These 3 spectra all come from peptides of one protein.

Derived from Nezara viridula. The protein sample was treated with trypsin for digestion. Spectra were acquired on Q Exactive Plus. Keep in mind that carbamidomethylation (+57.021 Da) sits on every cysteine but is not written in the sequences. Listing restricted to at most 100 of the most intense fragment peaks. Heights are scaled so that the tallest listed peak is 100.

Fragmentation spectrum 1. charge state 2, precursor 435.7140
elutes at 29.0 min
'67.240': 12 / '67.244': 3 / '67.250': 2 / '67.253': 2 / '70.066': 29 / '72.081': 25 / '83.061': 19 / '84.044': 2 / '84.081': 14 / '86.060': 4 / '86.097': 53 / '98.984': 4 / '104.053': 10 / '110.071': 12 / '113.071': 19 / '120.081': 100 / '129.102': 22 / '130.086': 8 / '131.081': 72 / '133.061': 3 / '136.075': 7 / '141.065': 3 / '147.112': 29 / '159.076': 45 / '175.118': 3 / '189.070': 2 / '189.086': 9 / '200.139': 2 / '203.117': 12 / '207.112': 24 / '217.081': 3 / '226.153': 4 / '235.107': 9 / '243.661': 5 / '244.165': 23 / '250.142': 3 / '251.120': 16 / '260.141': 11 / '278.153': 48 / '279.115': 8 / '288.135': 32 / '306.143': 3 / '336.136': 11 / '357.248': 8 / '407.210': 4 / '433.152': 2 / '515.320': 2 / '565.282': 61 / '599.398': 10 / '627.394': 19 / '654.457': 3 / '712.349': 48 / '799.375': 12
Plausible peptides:
* ASFMGVMK (99%)
Peak identities: V immonium = 72.081 | K-NH3 immonium = 84.081 | M immonium = 104.053 | F immonium = 120.081 | y1-H2O = 129.102 | y1-NH3 = 130.086 | a2 = 131.081 | b2-H2O = 141.065 | y1 = 147.112 | b2 = 159.076 | internal MG = 189.070 | internal SF-CO = 207.112 | internal SF = 235.107 | internal FM-CO = 251.120 | y2-H2O = 260.141 | y2 = 278.153 | internal FM = 279.115 | b3-H2O = 288.135 | b3 = 306.143 | internal FMG = 336.136 | y5 = 565.282 | y6 = 712.349 | y7 = 799.375

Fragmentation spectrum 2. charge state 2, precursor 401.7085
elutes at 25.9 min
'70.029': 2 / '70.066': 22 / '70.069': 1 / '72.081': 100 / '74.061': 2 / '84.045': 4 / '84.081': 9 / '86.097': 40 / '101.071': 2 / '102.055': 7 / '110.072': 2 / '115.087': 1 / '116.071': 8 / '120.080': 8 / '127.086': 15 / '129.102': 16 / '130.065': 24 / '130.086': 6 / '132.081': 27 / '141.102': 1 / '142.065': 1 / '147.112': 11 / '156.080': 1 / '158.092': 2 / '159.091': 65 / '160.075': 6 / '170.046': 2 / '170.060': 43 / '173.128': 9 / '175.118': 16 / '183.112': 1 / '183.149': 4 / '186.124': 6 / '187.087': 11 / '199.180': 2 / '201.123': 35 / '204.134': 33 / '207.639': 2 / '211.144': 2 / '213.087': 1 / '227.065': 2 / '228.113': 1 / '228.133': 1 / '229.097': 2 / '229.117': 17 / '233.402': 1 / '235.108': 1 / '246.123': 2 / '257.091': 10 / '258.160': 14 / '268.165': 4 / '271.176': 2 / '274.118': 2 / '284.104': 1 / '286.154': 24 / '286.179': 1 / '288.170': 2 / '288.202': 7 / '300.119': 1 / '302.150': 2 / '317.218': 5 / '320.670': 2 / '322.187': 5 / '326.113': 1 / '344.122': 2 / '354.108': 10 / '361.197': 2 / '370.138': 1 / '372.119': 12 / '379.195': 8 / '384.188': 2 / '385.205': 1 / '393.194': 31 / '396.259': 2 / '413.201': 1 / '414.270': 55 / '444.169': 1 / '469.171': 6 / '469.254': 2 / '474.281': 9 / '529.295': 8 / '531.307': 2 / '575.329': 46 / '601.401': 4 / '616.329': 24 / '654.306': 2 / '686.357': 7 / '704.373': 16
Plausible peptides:
* WSDPLGK (99%)
Peak identities: P immonium = 70.066 | K-NH3 immonium = 84.081 | L/I immonium = 86.097 | y1-H2O = 129.102 | y1-NH3 = 130.086 | y1 = 147.112 | W immonium = 159.091 | y2-H2O = 186.124 | y2 = 204.134 | y4²⁺ = 207.639 | a2 = 246.123 | internal PLG = 268.165 | b2 = 274.118 | internal SDP = 300.119 | y3 = 317.218 | prec-NH3²⁺ = 393.194 | y4-H2O = 396.259 | internal SDPL = 413.201 | y4 = 414.270 | y5 = 529.295 | y6 = 616.329

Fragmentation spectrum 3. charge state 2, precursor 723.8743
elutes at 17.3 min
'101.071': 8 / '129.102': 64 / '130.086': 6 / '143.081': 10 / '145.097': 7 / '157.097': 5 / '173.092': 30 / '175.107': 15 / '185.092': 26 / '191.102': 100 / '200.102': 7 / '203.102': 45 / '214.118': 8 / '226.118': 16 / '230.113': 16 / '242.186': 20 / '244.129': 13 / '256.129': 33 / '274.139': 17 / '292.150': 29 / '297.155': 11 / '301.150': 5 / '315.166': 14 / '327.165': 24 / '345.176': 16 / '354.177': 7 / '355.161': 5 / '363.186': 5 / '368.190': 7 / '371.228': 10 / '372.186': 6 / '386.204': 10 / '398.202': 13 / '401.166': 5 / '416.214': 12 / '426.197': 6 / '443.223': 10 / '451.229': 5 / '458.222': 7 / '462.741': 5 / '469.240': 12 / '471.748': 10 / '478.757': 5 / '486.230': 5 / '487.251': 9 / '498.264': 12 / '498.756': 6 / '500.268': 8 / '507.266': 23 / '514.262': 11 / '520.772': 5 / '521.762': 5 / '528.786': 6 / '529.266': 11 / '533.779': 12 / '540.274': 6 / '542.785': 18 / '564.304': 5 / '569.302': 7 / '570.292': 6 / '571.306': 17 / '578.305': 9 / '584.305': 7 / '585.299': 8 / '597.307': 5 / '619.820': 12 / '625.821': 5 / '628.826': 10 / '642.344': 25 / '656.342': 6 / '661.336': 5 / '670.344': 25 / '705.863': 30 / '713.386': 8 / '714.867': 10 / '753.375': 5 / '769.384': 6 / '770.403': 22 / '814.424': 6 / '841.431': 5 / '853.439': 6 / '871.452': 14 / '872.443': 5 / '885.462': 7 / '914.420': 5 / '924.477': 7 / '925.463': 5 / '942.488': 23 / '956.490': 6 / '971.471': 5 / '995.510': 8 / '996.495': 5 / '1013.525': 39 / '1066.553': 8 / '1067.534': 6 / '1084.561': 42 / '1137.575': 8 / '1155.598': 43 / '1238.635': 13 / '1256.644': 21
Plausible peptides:
* LKEEAAQTAAAATTA (95%)
Peak identities: Q immonium = 101.071 | internal AA = 143.081 | y2-H2O = 173.092 | internal TT-CO = 175.107 | internal TT-H2O = 185.092 | y2 = 191.102 | internal AQ = 200.102 | internal TT = 203.102 | internal AAA = 214.118 | internal TAA-H2O = 226.118 | internal QT = 230.113 | b2 = 242.186 | internal TAA = 244.129 | y3-H2O = 274.139 | y3 = 292.150 | internal AQT = 301.150 | internal TAAA = 315.166 | y4-H2O = 345.176 | y4 = 363.186 | b3 = 371.228 | internal AAQT = 372.186 | internal EEAA = 401.166 | y5-H2O = 416.214 | internal KEEA = 458.222 | b9-H2O²⁺ = 462.741 | b9²⁺ = 471.748 | y6-H2O = 487.251 | b10-H2O²⁺ = 498.264 | b10-NH3²⁺ = 498.756 | b4 = 500.268 | b10²⁺ = 507.266 | b11-H2O²⁺ = 533.779 | b11²⁺ = 542.785 | b12-H2O²⁺ = 569.302 | b5 = 571.306 | b12²⁺ = 578.305 | b13-H2O²⁺ = 619.820 | b13²⁺ = 628.826 | b6 = 642.344 | b14-H2O²⁺ = 670.344 | prec-H2O²⁺ = 714.867 | b7-NH3 = 753.375 | b7 = 770.403 | b8-H2O = 853.439 | b8 = 871.452 | b9-H2O = 924.477 | b9-NH3 = 925.463 | b9 = 942.488 | b10-H2O = 995.510 | b10-NH3 = 996.495 | b10 = 1013.525 | b11-H2O = 1066.553 | b11-NH3 = 1067.534 | b11 = 1084.561 | b12 = 1155.598 | b13-H2O = 1238.635 | b13 = 1256.644

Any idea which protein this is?
60S ribosomal protein L3 (NEZAVI_LOCUS2120, A0A9P0E530).

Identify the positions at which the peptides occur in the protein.
WSDPLGK (137-143), ASFMGVMK (386-393), LKEEAAQTAAAATTA (397-411).

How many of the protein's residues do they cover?
They cover 30 of 411 residues (7%).